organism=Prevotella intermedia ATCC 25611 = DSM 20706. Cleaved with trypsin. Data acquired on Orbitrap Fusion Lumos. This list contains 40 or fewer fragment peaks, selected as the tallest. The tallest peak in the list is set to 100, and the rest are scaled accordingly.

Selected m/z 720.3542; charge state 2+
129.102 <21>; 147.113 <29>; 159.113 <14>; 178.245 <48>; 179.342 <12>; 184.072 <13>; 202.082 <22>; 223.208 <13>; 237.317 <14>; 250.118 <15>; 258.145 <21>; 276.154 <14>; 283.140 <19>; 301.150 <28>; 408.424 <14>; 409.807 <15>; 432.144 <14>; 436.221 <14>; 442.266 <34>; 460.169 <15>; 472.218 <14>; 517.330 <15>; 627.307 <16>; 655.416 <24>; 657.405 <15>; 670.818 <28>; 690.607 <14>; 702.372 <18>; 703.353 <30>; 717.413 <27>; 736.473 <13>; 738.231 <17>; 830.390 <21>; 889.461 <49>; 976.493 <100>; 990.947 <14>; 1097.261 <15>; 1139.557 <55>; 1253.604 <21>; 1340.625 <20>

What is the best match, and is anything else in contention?
1) VSNYSGN(+0.98)AEKIEK	very high

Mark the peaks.
y1-H2O = 129.10, y1 = 147.11, a2 = 159.11, int(SN-H2O) = 184.07, int(SN) = 202.08, y2-H2O = 258.15, y2 = 276.15, b3-H2O = 283.14, b3 = 301.15, int(AEKI) = 442.27, y4 = 517.33, y11++ = 627.31, y12++ = 670.82, y6 = 717.41, y8 = 889.46, y9 = 976.49, y10 = 1139.56, y11 = 1253.60, y12 = 1340.63

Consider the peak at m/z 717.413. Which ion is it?
m/z 717.413: y6, the last 6 residues (AEKIEK), charge 1+.

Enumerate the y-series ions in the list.
y1, y2, y4, y6, y8, y9, y10, y11 and y12.

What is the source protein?
Copper resistance protein NlpE (CTI18_00645, A0A2G8I944), residues 86 to 98 (not unique: other genes encoding it, 5).